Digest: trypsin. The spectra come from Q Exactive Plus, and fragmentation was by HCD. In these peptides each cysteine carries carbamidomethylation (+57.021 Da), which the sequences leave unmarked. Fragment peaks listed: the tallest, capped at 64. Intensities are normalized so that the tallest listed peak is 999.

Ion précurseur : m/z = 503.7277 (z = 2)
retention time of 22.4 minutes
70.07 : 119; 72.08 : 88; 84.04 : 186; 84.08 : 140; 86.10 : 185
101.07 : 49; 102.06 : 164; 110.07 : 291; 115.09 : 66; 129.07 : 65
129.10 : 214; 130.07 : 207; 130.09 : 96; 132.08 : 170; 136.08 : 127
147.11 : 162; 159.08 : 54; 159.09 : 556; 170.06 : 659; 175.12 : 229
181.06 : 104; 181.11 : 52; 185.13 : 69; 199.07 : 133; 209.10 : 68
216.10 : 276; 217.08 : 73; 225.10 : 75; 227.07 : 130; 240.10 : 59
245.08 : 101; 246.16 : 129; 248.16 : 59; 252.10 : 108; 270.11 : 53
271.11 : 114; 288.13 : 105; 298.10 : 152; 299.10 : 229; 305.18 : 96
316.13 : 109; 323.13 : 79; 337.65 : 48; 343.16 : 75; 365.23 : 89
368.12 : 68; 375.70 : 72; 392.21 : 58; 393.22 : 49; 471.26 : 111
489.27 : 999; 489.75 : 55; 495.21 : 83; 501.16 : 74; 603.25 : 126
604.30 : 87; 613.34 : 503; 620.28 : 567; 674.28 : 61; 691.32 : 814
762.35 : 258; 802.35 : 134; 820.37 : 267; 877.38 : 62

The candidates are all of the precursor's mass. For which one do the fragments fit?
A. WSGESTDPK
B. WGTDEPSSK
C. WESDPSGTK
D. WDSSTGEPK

It is C, WESDPSGTK. Matched b and y ions by option: 2 for A, 2 for B, 9 for C and 2 for D.

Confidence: 99%
Peaks accounted for: y1 (147.11), y2 (248.16), y3 (305.18), y4 (392.21), y5 (489.27), y6 (604.30), y7 (691.32), y8 (820.37), b2 (316.13), y1-H2O (129.10), y1-NH3 (130.09), y5-H2O (471.26), y8-H2O (802.35), a2 (288.13), precursor-NH3 2+ (495.21), int PSGT (343.16), imm. P (70.07), imm. E-H2O (84.04), imm. K-NH3 (84.08), imm. E (102.06), imm. W (159.09)